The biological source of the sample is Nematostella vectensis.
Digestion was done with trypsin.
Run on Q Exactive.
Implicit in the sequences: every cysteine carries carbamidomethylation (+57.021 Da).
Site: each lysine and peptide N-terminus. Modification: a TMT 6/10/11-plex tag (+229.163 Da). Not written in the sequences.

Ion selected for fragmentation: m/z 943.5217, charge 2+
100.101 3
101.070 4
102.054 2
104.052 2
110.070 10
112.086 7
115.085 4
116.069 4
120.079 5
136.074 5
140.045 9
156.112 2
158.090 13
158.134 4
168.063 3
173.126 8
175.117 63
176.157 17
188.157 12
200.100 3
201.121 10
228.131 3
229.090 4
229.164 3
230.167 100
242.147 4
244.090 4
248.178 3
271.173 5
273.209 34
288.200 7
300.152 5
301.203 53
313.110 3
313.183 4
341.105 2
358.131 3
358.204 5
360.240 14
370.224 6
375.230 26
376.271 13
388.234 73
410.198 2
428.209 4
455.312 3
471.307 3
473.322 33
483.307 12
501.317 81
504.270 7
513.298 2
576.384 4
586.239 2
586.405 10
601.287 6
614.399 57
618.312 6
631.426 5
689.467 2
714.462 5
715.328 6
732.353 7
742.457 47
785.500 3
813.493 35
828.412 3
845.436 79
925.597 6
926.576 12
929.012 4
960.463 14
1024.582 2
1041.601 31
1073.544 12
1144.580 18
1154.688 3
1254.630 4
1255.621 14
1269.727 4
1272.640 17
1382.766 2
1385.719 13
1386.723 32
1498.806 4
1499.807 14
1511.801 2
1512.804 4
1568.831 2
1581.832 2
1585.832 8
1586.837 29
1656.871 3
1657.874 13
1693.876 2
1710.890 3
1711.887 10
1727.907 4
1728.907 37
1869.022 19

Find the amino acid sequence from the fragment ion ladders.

The precursor's neutral mass is 1885.029 Da, given m/z 943.5217 and charge 2+.

y series, read from the C-terminus, starting from water plus a proton (19.018):
y1 175.117: +156.099 = R
y2 288.200: +113.083 = L/I
y3 375.230: +87.030 = S
y4 504.270: +129.040 = E
y5 618.312: +114.042 = N
y6 732.353: +114.041 = N
y7 845.436: +113.083 = L/I
y8 960.463: +115.027 = D
y9 1073.544: +113.081 = L/I
y10 1144.580: +71.036 = A
y11 1272.640: +128.060 = Q
y12 1385.719: +113.079 = L/I
y13 1498.806: +113.087 = L/I
y14 1585.832: +87.026 = S
From the last y ion up to MH+: 300.20 = A with the terminal +229.16

b ladder from the N-terminus, baseline proton = 1.007:
b1 301.203: +300.196 = A with the terminal +229.16
b2 388.234: +87.031 = S
b3 501.317: +113.083 = L/I
b4 614.399: +113.082 = L/I
b5 742.457: +128.058 = Q
b6 813.493: +71.036 = A
b7 926.576: +113.083 = L/I
b8 1041.601: +115.025 = D
b9 1154.688: +113.087 = L/I
b11 1382.766: +228.078 = a gap consistent with M + P, or N + N
b12 1511.801: +129.035 = E
Mass difference, last b ion to MH+ minus H2O: 356.22 = unidentified residues

matched_peptide = ASLIQALDLNNESLR; calculated_mass = 1885.047 Da. The mass differences alone cannot distinguish L from I.

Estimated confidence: 99%
Fragment matches: 175.117 is y1 | 288.200 is y2 | 375.230 is y3 | 504.270 is y4 | 618.312 is y5 | 732.353 is y6 | 845.436 is y7 | 960.463 is y8 | 1073.544 is y9 | 1144.580 is y10 | 1272.640 is y11 | 1385.719 is y12 | 1498.806 is y13 | 1585.832 is y14 | 301.203 is b1 | 388.234 is b2 | 501.317 is b3 | 614.399 is b4 | 742.457 is b5 | 813.493 is b6 | 926.576 is b7 | 1041.601 is b8 | 1154.688 is b9 | 1382.766 is b11 | 1511.801 is b12 | 158.090 is y1-NH3 | 271.173 is y2-NH3 | 358.204 is y3-NH3 | 601.287 is y5-NH3 | 715.328 is y6-NH3 | 828.412 is y7-NH3 | 1254.630 is y11-H2O | 1255.621 is y11-NH3 | 370.224 is b2-H2O | 483.307 is b3-H2O | 1024.582 is b8-NH3 | 273.209 is a1 | 360.240 is a2 | 473.322 is a3 | 586.405 is a4 | 714.462 is a5 | 785.500 is a6 | 173.126 is int. SL-CO | 200.100 is int. QA | 201.121 is int. SL | 228.131 is int. LN | 229.090 is int. NN | 242.147 is int. IQ | 244.090 is int. NE | 300.152 is int. ALD | 313.183 is int. IQA | 358.131 is int. NNE | 428.209 is int. QALD | 101.070 is immonium Q | 102.054 is immonium E | 112.086 is immonium R-NH3 | 230.167 is whole tag | 1512.804 is b12 M+1